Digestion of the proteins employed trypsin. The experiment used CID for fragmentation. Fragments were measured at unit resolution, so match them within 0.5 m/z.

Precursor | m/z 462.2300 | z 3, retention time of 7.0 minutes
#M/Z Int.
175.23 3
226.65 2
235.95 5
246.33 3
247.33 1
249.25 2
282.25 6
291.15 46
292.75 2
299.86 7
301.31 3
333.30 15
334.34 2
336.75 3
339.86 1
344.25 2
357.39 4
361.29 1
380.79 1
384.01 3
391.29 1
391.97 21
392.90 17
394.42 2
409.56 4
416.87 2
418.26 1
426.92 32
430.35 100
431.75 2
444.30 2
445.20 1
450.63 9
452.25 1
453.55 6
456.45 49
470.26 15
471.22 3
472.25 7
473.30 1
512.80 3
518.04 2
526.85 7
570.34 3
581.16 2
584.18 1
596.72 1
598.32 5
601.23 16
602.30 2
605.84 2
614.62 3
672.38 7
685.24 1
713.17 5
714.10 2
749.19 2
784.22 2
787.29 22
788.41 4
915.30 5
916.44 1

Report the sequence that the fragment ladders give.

The neutral mass is 1383.668 Da for the 3+ precursor at m/z 462.2300.

y ladder as read from the C-terminus, with water plus a proton (19.018) as the base:
y1 175.23: +156.21 = R
y2 246.33: +71.10 = A
y3 333.30: +86.97 = S
y4 470.26: +136.96 = H
y5 598.32: +128.06 = Q
y6 713.17: +114.85 = D
y7 784.22: +71.05 = A
Last y ion to whole peptide (MH+): 600.46 = a gap of unknown composition

In the b series, reading runs from the N-terminus and begins at a proton (1.007):
b2 472.25: +471.24 = a gap (could be E + L/I, or N + Q, after taking off the terminal +229.16, in either order)
b3 601.23: +128.98 = E
b4 672.38: +71.15 = A
b5 787.29: +114.91 = D
b6 915.30: +128.01 = Q

So far the sequence reads [471.24]EADQHSAR, with masses in place of the unread parts.

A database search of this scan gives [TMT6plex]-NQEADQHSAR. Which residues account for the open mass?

Gap 471.24 -> [TMT6plex]-NQ (471.264)
Total: 1383.669 Da calculated, 1383.668 Da from the precursor.

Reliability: firm
Fragment matches: 456.45 is precursor-H2O^3, 291.15 is y5-NH3^2 or y5-H2O^2, 787.29 is b5, 601.23 is b3, 333.30 is y3, 470.26 is y4, 472.25 is b2, 672.38 is b4, 299.86 is y5^2, 526.85 is b7^2, 713.17 is y6, 598.32 is y5, 915.30 is b6, 357.39 is y6^2, 788.41 is b5 iso1, 570.34 is b8^2, 175.23 is y1, 471.22 is y4 iso1, 246.33 is y2, 602.30 is b3 iso1, 784.22 is y7, 605.84 is b9^2, 444.30 is a2, 394.42 is b5^2, 714.10 is y6 iso1, 916.44 is b6 iso1, 473.30 is b2 iso1